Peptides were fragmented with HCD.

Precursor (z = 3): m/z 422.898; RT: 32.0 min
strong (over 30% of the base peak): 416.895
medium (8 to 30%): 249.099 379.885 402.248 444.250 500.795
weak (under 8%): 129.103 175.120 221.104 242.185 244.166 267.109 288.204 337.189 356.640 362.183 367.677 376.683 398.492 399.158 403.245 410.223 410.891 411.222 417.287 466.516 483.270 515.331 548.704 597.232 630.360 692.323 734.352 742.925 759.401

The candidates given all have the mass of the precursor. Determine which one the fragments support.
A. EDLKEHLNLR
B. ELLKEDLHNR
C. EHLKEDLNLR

Answer: C (EHLKEDLNLR). For the b and y ions, the match counts are 5 for A, 1 for B and 10 for C.

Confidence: 0.99
Peak assignments: {"175.120": "y1", "242.185": "LK internal", "249.099": "b2-H2O", "267.109": "b2", "288.204": "y2", "362.183": "b3-H2O", "367.677": "b6-H2O++", "376.683": "b6++", "379.885": "y9+++", "402.248": "y3", "416.895": "precursor-H2O+++", "444.250": "y7++", "500.795": "y8++", "515.331": "y4", "630.360": "y5", "734.352": "b6-H2O", "759.401": "y6"}